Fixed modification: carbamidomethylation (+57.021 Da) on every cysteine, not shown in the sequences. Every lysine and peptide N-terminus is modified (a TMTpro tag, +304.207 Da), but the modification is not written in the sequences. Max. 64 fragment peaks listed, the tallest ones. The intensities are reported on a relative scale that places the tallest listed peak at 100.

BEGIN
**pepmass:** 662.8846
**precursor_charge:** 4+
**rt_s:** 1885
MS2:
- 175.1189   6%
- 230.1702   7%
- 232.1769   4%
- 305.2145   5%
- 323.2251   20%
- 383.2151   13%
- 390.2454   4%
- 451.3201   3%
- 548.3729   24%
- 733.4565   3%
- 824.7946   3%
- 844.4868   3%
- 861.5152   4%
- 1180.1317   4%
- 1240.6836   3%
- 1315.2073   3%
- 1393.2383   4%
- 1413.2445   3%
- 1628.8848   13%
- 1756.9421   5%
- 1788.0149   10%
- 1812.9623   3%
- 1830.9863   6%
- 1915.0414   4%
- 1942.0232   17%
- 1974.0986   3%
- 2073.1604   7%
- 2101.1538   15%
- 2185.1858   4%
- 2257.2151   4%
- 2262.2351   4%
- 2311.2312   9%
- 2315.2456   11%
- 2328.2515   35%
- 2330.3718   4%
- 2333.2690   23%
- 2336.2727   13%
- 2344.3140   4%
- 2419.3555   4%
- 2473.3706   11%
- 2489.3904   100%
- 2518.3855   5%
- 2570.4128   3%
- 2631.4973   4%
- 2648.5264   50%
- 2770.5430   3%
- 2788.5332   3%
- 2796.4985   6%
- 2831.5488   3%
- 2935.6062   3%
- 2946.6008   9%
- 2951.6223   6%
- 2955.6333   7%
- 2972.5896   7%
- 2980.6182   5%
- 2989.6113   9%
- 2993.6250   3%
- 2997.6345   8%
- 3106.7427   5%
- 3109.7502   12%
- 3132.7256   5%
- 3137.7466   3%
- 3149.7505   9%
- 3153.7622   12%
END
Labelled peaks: 451.3201 y1 +K | 548.3729 y2 +P | 733.4565 y4 +GQ | 861.5152 y5 +Q | 1240.6836 b5 | 1788.0149 b7 +KD | 2101.1538 b10 +QGQ | 844.4868 y5-NH3 | 2073.1604 a10 | 2648.5264 precursor | 305.2145 intact tag
Interpretation: MKNEEKDQGQPK
Assignment confidence: 0.90
Modifications: only the fixed ones
Theoretical neutral mass: 2647.5110 Da
Precursor error: -0.6 ppm
Explained intensity: 21%
Bonds covered: 5 of 11
Source protein: cAMP-dependent protein kinase inhibitor beta (Pkib, P27775)
Taxon: Rattus norvegicus

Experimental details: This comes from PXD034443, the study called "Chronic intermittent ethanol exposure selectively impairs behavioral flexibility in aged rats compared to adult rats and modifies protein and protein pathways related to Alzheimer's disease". Organism: Rattus norvegicus. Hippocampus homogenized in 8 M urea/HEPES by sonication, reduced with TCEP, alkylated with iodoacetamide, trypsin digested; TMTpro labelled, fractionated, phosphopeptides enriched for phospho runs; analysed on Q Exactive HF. Recorded for this sample: material: hippocampus; time: aged (70 weeks old at start); tmt mix: ethanol gavage and water gavage rats; fraction: 9. The peptides result from digestion with trypsin. Which instrument? Q Exactive HF.